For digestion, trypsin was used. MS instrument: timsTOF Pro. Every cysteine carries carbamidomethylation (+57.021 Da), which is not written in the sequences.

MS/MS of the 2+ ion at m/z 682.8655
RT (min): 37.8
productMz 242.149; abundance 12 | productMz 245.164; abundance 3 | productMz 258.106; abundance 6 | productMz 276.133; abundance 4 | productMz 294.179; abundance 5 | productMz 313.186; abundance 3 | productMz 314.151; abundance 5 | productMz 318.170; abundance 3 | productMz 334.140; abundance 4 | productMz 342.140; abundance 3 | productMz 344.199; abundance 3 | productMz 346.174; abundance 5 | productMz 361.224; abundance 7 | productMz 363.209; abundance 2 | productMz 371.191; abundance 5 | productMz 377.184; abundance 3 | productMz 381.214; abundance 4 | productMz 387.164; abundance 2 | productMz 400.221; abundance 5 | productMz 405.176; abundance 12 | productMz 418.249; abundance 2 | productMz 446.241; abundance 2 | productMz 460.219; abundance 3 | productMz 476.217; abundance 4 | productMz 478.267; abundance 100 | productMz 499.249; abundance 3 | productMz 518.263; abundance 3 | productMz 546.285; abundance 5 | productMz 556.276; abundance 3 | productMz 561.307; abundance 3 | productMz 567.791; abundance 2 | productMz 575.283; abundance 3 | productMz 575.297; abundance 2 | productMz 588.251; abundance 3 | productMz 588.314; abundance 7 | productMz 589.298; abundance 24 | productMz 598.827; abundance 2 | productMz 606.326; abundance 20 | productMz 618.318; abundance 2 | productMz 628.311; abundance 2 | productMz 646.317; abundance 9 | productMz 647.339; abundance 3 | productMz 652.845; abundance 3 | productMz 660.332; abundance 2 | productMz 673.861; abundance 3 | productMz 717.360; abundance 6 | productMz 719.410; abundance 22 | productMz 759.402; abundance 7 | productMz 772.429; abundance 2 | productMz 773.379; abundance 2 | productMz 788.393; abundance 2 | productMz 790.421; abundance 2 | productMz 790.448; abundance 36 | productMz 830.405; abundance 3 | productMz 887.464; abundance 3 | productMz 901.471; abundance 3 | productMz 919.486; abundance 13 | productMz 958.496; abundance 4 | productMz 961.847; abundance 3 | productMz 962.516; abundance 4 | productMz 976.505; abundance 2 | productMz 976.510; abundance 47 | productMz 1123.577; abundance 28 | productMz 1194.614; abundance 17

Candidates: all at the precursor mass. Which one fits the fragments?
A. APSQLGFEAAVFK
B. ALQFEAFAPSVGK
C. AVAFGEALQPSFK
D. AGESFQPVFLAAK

(C)

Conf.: secure, 99%
Peaks accounted for:
* 242.149 = b3
* 258.106 = internal GEA
* 276.133 = internal AFG
* 294.179 = y2
* 313.186 = internal ALQ
* 334.140 = internal FGE
* 363.209 = y3-H2O
* 371.191 = internal GEAL
* 381.214 = y3
* 405.176 = internal AFGE
* 446.241 = b5
* 460.219 = internal QPSF
* 478.267 = y4
* 575.283 = b6
* 588.314 = y5-H2O
* 589.298 = y5-NH3
* 606.326 = y5
* 628.311 = b7-H2O
* 646.317 = b7
* 647.339 = y12++
* 673.861 = p-H2O++
* 719.410 = y6
* 759.402 = b8
* 772.429 = y7-H2O
* 790.448 = y7
* 887.464 = b9
* 901.471 = y8-H2O
* 919.486 = y8
* 958.496 = y9-H2O
* 976.510 = y9
* 1123.577 = y10
* 1194.614 = y11